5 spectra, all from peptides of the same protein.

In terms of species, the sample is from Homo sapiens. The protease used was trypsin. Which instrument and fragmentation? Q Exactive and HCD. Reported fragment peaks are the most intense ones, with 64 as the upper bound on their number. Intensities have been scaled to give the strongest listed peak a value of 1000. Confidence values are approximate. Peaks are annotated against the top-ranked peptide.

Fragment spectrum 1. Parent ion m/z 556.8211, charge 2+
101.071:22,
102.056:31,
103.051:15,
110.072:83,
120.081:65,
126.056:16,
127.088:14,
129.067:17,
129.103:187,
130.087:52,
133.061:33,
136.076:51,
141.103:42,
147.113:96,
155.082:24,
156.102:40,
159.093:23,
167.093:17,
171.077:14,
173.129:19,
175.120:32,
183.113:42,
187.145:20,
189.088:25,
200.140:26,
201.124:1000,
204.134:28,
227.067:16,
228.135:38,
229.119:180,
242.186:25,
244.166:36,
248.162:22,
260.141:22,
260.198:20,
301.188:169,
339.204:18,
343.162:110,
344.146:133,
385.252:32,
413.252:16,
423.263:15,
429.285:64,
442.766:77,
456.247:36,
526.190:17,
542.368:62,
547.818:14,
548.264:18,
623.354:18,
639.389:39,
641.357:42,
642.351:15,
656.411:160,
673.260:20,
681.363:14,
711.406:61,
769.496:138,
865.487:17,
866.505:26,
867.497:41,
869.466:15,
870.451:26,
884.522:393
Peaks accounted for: 147.113 [y1] | 244.166 [y2] | 301.188 [y3] | 429.285 [y4] | 542.368 [y5] | 656.411 [y6] | 769.496 [y7] | 385.252 [y7 2+] | 884.522 [y8] | 442.766 [y8 2+] | 229.119 [b2] | 344.146 [b3] | 129.103 [y1-H2O] | 130.087 [y1-NH3] | 639.389 [y6-NH3] | 866.505 [y8-H2O] | 867.497 [y8-NH3] | 102.056 [a1] | 201.124 [a2] | 547.818 [prec-H2O 2+] | 127.088 [int. GP-CO] | 155.082 [int. GP] | 200.140 [int. LN-CO] | 228.135 [int. LN] | 242.186 [int. LK] | 343.162 [int. DLN] | 413.252 [int. NLKG] | 456.247 [int. DLNL]
Best candidate: EVDLNLKGPK
Certainty: very strong
Lower-ranked matches: nothing close

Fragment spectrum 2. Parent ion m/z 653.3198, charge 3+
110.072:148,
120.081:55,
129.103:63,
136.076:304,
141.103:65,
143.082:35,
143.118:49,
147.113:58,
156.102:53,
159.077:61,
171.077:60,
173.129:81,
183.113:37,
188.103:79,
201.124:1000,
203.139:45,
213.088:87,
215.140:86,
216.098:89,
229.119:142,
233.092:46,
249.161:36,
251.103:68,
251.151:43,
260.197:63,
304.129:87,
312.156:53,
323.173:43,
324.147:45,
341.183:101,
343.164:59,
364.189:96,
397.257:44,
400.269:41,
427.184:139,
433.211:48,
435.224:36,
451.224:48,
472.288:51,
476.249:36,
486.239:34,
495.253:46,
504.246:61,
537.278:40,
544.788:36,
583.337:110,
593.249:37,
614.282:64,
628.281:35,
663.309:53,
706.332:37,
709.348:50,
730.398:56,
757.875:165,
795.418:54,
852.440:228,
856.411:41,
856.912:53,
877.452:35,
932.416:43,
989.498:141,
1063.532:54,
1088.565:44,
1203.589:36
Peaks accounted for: 147.113 [y1] | 260.197 [y2] | 397.257 [y3] | 583.337 [y4] | 795.418 [y6] | 852.440 [y7] | 989.498 [y8] | 495.253 [y8 2+] | 1088.565 [y9] | 544.788 [y9 2+] | 1203.589 [y10] | 709.348 [y12 2+] | 757.875 [y13 2+] | 229.119 [b2] | 343.164 [b3] | 129.103 [y1-H2O] | 856.411 [y15-H2O 2+] | 856.912 [y15-NH3 2+] | 427.184 [b4-NH3] | 201.124 [a2] | 188.103 [int. NT-CO] | 213.088 [int. PD] | 216.098 [int. NT] | 251.151 [int. HL] | 312.156 [int. PDV] | 324.147 [int. WH] | 663.309 [int. PDVDVH] | 110.072 [H immonium]
Best candidate: DINTPDVDVHGPDWHLK
Certainty: very strong
Lower-ranked matches: nothing close

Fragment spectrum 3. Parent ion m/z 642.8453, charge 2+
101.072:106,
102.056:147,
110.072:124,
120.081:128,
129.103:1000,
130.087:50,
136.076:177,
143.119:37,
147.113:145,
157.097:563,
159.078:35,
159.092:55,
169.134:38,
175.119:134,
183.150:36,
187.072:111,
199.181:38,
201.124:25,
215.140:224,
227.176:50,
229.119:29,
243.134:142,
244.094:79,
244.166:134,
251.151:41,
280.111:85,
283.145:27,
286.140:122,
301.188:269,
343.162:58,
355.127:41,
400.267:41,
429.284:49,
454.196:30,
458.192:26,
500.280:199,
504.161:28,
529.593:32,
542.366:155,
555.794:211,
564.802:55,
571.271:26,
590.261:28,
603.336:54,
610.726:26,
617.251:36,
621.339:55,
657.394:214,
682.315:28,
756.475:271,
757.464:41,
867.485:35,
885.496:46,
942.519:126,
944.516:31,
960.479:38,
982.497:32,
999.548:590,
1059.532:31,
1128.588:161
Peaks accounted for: 147.113 [y1] | 244.166 [y2] | 301.188 [y3] | 429.284 [y4] | 542.366 [y5] | 657.394 [y6] | 756.475 [y7] | 885.496 [y8] | 942.519 [y9] | 999.548 [y10] | 500.280 [y10 2+] | 1128.588 [y11] | 564.802 [y11 2+] | 157.097 [b1] | 286.140 [b2] | 343.162 [b3] | 130.087 [y1-NH3] | 867.485 [y8-H2O] | 555.794 [y11-H2O 2+] | 129.103 [a1] | 159.078 [int. EG-CO] | 187.072 [int. EG] | 201.124 [int. EV-CO] | 229.119 [int. EV] | 244.094 [int. EGG] | 102.056 [E immonium]
Best candidate: [Carbamyl]-LEGGEVDLKGPK
Certainty: strong
Lower-ranked matches: nothing close

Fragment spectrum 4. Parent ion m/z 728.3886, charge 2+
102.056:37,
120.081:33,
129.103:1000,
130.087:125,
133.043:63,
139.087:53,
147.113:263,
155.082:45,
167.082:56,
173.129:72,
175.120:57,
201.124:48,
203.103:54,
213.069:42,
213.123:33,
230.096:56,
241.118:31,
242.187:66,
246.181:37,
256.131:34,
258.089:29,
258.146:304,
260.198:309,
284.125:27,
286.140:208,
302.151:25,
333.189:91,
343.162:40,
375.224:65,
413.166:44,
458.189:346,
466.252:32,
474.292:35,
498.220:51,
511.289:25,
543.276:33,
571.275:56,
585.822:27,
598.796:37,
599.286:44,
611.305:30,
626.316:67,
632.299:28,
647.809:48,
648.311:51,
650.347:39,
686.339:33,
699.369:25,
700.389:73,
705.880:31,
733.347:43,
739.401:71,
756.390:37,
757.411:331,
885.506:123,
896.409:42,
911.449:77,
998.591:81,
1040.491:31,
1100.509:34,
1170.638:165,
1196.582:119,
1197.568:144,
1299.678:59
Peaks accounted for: 147.113 [y1] | 260.198 [y2] | 375.224 [y3] | 474.292 [y4] | 700.389 [y6] | 757.411 [y7] | 885.506 [y8] | 998.591 [y9] | 1170.638 [y11] | 585.822 [y11 2+] | 1299.678 [y12] | 650.347 [y12 2+] | 286.140 [b2] | 343.162 [b3] | 458.189 [b4] | 571.275 [b5] | 699.369 [b6] | 756.390 [b7] | 1196.582 [b11] | 598.796 [b11 2+] | 130.087 [y1-NH3] | 242.187 [y2-H2O] | 739.401 [y7-H2O] | 129.103 [a1] | 258.146 [a2] | 543.276 [a5] | 155.082 [int. GP] | 284.125 [int. GPE] | 102.056 [E immonium]
Best candidate: [Carbamyl]-LEGDLKGPEVDIK
Certainty: strong
Lower-ranked matches: nothing close

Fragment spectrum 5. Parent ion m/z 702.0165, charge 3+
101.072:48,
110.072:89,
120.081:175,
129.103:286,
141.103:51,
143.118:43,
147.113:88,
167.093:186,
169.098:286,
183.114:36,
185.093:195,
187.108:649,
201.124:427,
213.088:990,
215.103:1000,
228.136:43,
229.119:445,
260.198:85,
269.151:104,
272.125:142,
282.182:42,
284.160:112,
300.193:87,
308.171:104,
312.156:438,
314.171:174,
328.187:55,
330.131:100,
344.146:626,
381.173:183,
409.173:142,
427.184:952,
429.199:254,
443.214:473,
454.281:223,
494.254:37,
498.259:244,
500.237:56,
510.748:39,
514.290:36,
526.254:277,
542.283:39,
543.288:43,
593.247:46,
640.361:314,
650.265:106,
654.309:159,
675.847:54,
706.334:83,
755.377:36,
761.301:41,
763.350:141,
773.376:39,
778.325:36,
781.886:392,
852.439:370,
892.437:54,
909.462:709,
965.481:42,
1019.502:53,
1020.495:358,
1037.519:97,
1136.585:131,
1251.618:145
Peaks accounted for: 147.113 [y1] | 260.198 [y2] | 454.281 [y3] | 640.361 [y4] | 852.439 [y6] | 909.462 [y7] | 1037.519 [y8] | 1136.585 [y9] | 1251.618 [y10] | 675.847 [y11 2+] | 781.886 [y13 2+] | 215.103 [b2] | 328.187 [b3] | 443.214 [b4] | 542.283 [b5] | 129.103 [y1-H2O] | 892.437 [y7-NH3] | 1019.502 [y8-H2O] | 1020.495 [y8-NH3] | 510.748 [y8-NH3 2+] | 773.376 [y13-NH3 2+] | 187.108 [a2] | 300.193 [a3] | 514.290 [a5] | 185.093 [int. PD-CO] | 201.124 [int. DI-CO] | 213.088 [int. PD] | 228.136 [int. VQ] | 229.119 [int. DI] | 308.171 [int. H[Carbamidomethyl]L] | 312.156 [int. DVP] | 314.171 [int. VDV] | 330.131 [int. DVD] | 344.146 [int. DID] | 427.184 [int. DVPD] | 429.199 [int. DVDV] | 494.254 [int. WH[Carbamidomethyl]L] | 526.254 [int. PDVDV] | 593.247 [int. PDWH[Carbamidomethyl]] | 654.309 [int. PDVDVQ] | 706.334 [int. PDWH[Carbamidomethyl]L] | 101.072 [Q immonium] | 110.072 [H immonium]
Best candidate: VDIDVPDVDVQGPDWH[Carbamidomethyl]LK
Certainty: strong
Lower-ranked matches: nothing close

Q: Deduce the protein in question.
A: Neuroblast differentiation-associated protein AHNAK (AHNAK, Q09666).